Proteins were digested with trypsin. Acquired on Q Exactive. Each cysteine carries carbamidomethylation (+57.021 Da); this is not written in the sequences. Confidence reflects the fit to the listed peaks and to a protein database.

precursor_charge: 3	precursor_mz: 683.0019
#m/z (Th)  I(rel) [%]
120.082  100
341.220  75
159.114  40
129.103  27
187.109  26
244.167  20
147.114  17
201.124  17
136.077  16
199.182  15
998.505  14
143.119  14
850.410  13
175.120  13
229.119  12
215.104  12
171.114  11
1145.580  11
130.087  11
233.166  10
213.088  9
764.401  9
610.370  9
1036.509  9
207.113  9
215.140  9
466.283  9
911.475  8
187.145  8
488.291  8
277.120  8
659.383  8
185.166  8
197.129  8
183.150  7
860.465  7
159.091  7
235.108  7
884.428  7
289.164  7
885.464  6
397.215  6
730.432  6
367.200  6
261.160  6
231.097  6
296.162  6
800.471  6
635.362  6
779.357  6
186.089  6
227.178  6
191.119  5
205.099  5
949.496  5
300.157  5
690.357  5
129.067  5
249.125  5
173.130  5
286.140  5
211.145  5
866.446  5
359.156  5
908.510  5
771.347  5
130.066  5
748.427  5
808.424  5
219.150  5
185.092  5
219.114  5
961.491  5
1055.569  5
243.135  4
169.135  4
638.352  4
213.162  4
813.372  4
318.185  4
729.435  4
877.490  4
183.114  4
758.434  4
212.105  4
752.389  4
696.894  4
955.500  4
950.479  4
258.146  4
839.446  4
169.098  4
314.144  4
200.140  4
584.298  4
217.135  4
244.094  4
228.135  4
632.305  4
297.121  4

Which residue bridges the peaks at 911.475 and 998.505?
The peaks are 87.030 apart, matching serine (S) with residue mass 87.032.

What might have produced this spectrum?
SVTEQGQTAFSFEFFPPK (0.99)

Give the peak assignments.
immonium F at 120.082, y3 at 341.220, a2 at 159.114, y1-18 at 129.103, b2 at 187.109, y2 at 244.167, y1 at 147.114, int(VT) at 201.124, y8 at 998.505, y3^2+ at 171.114, y9 at 1145.580, y1-17 at 130.087, int(TE-18) at 213.088, y6 at 764.401, int(FS-28) at 207.113, y7 at 911.475, y4 at 488.291, int(FE) at 277.120, int(FS) at 235.108, b9-18 at 884.428, int(TE) at 231.097, y5 at 635.362, int(QG) at 186.089, int(AF-28) at 191.119, int(FE-28) at 249.125, int(VT-28) at 173.130, int(TEQ) at 359.156, int(AF) at 219.114, b8-18 at 813.372, y5^2+ at 318.185, int(VT-18) at 183.114, b2-18 at 169.098